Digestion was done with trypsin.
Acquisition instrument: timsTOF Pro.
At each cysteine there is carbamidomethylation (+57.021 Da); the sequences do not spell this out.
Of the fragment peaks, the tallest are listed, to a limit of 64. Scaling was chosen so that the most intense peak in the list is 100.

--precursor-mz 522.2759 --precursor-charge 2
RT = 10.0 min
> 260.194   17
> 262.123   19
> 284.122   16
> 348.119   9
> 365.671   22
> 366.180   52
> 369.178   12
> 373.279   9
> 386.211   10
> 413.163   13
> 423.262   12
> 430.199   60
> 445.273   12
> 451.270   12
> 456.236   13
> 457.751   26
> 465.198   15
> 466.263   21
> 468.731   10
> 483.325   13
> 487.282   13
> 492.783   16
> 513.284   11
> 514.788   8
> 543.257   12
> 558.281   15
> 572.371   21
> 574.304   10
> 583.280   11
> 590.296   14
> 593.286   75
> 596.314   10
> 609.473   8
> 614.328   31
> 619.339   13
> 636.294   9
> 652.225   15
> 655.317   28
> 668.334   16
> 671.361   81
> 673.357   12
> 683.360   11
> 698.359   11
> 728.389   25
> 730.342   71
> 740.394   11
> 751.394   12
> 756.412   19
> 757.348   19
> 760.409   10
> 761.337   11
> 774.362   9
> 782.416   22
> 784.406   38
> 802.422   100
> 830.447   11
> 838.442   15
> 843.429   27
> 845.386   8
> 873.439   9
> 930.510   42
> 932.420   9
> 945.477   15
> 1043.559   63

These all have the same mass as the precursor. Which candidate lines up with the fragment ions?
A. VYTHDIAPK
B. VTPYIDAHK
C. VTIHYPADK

VTIHYPADK, option C.

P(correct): 0.98
Assigned peaks:
y6^2	365.671
b4	451.270
prec-18^2	513.284
y5	593.286
b5-18	596.314
b5	614.328
y6	730.342
b7	782.416
y7	843.429